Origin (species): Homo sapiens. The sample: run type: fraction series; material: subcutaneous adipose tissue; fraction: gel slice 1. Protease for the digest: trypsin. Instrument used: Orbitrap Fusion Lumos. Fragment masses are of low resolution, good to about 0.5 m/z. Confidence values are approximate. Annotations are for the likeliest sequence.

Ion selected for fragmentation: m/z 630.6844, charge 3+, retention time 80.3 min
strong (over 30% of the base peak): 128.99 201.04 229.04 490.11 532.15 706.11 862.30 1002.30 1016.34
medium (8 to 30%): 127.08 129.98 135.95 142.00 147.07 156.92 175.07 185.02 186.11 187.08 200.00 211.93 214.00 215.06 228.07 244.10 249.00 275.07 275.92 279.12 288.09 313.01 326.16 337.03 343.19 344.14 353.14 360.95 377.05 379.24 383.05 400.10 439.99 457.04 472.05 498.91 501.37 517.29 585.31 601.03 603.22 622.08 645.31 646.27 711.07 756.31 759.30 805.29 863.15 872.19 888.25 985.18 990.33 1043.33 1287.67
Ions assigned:
y1: 147.07
y2: 275.07
y5: 532.15
y6: 645.31
y7: 759.30
y12: 1287.67
b2: 215.06
b4: 490.11
b5: 603.22
b16²⁺: 872.19
y1-H2O: 128.99
b4-H2O: 472.05
b8 or y8: 888.25
y9 or b9: 1002.30
Best candidate: LTM[+15.9949]QITALNENLGTVKK
Confidence: 99%
Other contenders: none
PTMs: oxidation on M3
Monoisotopic mass: 1889.0292 Da
Precursor error: +1.1 ppm
Explained intensity: 24%
Bond coverage: 8 of 16
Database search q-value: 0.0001
Organism: Homo sapiens
Precursor neutral mass: 1889.031 Da
Order not shown by the fragments: L1-T2, M3-Q4, T6-E10, G13-V15